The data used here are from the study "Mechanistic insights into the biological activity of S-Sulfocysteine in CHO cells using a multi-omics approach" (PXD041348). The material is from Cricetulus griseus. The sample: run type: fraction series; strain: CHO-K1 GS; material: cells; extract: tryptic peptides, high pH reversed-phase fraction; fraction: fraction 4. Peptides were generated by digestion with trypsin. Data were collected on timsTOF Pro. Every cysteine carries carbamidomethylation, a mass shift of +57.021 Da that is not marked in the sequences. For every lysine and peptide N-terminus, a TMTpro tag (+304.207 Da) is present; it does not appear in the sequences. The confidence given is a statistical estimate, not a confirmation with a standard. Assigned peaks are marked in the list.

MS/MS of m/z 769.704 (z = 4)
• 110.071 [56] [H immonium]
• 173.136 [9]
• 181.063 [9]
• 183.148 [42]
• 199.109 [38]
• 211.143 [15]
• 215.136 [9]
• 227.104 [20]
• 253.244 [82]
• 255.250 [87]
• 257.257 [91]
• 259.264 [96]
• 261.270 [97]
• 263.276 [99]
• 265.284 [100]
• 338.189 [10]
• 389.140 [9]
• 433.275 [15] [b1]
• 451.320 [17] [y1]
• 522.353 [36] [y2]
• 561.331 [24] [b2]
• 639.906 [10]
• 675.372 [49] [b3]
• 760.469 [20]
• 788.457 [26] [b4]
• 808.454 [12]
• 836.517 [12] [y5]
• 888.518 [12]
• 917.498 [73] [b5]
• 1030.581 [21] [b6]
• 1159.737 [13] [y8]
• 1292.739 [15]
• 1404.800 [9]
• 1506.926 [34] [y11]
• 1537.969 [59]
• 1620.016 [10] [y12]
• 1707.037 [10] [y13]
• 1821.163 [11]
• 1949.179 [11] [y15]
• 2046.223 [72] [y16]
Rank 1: QQNIEIPEISLPIHPIITNVAK
Confidence in the match: 99%
Mods: only the fixed ones; Chemical formula: C128[13C]14H237N31[15N]4O39; Theoretical neutral mass: 3074.7989 Da; Backbone bonds with an ion: 14 of 21; Neutral mass: 3074.787 Da; Specificity: one end was not made by the enzyme; Stretches of unproven order: E8-I9, P12-H14, P15-I17, T18-V20